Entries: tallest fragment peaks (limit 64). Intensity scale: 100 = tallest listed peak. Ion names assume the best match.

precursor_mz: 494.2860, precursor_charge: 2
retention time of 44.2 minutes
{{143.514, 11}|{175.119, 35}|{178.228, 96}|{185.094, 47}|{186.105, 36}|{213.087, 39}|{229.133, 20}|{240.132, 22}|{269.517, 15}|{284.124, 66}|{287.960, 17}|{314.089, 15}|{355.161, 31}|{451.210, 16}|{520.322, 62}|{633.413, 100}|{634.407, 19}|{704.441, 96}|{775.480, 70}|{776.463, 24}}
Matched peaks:
175.119	y1+
520.322	y4+
633.413	y5+
704.441	y6+
775.480	y7+
213.087	b2+
284.124	b3+
355.161	b4+
185.094	a2+
240.132	int PAA
Candidates:
#1 DPAALFVVR, very high
PTMs: none
Molecular formula: C46H74N12O12
Precursor error: +2.6 ppm
Bond coverage: 5 of 8
Source protein: Uncharacterized protein (I4F81_010520, A0ACC3CDX2)
Observed mass: 986.557 Da

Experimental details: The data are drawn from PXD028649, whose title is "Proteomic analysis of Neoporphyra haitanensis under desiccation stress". This sample is of Pyropia haitanensis origin. Recorded for this sample: material: thalli; treatment: hydrated (control). For digestion, trypsin was used. MS instrument: Orbitrap Fusion Lumos | fragmentation: HCD.